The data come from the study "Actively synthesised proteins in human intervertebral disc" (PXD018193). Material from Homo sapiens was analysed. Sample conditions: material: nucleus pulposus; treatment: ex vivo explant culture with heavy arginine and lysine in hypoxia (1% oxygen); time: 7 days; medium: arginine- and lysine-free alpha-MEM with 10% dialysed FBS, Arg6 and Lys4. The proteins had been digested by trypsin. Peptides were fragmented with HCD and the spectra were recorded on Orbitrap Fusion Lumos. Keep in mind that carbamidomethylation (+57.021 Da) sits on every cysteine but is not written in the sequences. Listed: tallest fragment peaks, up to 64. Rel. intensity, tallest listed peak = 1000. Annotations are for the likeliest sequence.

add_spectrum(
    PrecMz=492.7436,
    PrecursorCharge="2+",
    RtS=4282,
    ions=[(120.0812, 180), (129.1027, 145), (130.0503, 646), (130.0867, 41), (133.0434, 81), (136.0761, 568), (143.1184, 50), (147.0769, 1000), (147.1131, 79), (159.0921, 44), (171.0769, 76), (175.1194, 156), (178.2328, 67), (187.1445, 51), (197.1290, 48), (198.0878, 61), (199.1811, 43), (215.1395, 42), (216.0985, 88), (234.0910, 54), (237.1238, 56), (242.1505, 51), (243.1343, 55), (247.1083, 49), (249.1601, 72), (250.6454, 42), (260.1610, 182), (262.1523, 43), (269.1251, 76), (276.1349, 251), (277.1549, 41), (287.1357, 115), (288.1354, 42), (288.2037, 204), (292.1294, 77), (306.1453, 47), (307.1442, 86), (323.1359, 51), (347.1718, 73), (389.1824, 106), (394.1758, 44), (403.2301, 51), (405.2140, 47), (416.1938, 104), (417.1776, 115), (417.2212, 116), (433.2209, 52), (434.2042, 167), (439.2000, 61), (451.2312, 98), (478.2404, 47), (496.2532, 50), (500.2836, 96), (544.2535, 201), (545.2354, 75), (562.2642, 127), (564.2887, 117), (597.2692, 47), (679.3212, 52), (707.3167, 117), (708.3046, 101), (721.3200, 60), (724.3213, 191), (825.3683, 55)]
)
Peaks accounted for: {"120.0812": "immonium F", "130.0503": "y1-NH3", "136.0761": "immonium Y", "147.0769": "y1", "198.0878": "b2-H2O", "216.0985": "b2", "242.1505": "y2-H2O", "243.1343": "y2-NH3", "249.1601": "internal YL-CO", "260.1610": "y2", "269.1251": "b3-H2O", "276.1349": "internal FQ", "277.1549": "internal YL", "287.1357": "b3", "288.1354": "internal SAF-H2O", "292.1294": "internal QY", "306.1453": "internal SAF", "347.1718": "internal AFQ", "405.2140": "y3-H2O", "416.1938": "b4-H2O", "417.1776": "b4-NH3", "434.2042": "b4", "439.2000": "internal FQY", "544.2535": "b5-H2O", "545.2354": "b5-NH3", "562.2642": "b5", "707.3167": "b6-H2O", "708.3046": "b6-NH3"}
Proposed peptides:
- QSAFQYLQ, 99%
Modifications: none
Chemical formula: C45H65N11O14
Calculated monoisotopic mass: 983.4712 Da
Mass error: +1.4 ppm
Intensity explained: 64%
Bond coverage: 6 of 7
Protein match: Cartilage intermediate layer protein 1 (CILP, O75339)
Residues: 1127-1134
Protein's organism: Homo sapiens
Residues whose order the peaks leave open: Q1-S2